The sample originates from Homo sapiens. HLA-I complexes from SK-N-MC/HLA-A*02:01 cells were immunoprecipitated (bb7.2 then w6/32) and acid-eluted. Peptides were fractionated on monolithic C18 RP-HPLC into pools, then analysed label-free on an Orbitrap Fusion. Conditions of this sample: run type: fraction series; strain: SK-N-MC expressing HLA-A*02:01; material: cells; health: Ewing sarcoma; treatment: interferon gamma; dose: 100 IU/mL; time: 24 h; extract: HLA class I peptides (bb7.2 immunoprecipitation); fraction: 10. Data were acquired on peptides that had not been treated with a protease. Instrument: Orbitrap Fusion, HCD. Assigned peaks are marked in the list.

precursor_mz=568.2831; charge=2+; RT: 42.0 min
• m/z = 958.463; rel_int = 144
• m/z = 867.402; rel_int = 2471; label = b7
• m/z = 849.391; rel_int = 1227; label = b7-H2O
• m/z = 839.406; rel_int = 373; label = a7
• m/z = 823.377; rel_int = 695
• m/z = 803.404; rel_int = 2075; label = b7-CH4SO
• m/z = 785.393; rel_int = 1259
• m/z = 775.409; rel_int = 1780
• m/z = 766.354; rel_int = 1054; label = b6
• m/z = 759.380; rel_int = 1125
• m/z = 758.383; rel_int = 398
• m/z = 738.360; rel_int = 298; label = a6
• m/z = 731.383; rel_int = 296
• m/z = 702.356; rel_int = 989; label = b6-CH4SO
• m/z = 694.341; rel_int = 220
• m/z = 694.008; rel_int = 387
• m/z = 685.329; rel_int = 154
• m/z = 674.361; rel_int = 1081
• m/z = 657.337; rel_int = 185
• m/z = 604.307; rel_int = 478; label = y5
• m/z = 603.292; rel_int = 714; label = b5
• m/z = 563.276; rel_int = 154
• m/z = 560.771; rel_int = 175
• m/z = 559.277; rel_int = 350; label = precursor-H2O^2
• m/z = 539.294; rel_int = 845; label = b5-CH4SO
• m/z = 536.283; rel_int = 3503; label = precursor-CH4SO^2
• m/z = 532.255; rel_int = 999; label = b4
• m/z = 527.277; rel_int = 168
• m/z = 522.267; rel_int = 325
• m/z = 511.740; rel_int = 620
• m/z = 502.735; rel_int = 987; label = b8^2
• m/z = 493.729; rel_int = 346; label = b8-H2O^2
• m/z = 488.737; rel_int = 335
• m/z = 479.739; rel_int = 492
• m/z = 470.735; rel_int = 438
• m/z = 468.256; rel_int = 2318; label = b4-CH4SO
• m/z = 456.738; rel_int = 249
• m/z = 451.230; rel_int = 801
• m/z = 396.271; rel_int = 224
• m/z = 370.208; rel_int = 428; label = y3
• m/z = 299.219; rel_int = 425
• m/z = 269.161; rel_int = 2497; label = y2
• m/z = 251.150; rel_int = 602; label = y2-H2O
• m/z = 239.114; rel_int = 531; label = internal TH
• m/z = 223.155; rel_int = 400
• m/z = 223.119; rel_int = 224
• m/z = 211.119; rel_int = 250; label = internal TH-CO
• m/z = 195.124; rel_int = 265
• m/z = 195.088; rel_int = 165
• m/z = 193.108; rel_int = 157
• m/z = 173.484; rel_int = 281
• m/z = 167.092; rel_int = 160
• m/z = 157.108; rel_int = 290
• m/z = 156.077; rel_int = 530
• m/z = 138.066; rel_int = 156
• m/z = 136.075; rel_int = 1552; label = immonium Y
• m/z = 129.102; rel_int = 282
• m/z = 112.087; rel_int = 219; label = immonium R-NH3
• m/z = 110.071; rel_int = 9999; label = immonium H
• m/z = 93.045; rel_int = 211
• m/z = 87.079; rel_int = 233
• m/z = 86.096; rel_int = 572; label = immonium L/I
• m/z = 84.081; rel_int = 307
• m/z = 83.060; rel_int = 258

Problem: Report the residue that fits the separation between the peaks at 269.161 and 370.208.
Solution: They sit 101.047 apart, and that matches threonine (T) (residue mass 101.048).

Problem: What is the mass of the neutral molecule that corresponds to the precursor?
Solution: First m/z − 1.00728, then × 2: 1134.552 Da.

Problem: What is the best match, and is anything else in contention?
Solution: RM(+15.99)IDAYTHL (99%)